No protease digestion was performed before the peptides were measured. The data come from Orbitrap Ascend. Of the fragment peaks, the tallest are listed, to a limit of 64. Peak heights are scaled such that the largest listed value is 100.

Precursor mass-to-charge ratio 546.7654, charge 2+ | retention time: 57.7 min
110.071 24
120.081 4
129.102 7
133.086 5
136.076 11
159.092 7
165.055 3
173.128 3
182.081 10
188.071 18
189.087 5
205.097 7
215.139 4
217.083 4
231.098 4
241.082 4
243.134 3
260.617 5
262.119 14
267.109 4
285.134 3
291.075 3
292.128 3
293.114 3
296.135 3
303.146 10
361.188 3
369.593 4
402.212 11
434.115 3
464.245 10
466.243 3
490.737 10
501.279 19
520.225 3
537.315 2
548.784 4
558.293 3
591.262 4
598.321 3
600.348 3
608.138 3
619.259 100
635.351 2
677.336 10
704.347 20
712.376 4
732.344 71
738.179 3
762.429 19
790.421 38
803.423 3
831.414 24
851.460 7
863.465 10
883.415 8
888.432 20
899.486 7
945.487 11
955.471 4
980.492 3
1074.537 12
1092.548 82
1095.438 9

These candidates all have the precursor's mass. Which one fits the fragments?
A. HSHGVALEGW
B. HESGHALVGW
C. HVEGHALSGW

B

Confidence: very strong
Interpreted peaks: 110.071 (imm H) | 159.092 (imm W) | 205.097 (y1) | 262.119 (y2) | 267.109 (b2) | 361.188 (y3) | 591.262 (a6) | 619.259 (b6) | 704.347 (a7) | 732.344 (b7) | 831.414 (b8) | 888.432 (b9) | 955.471 (y9)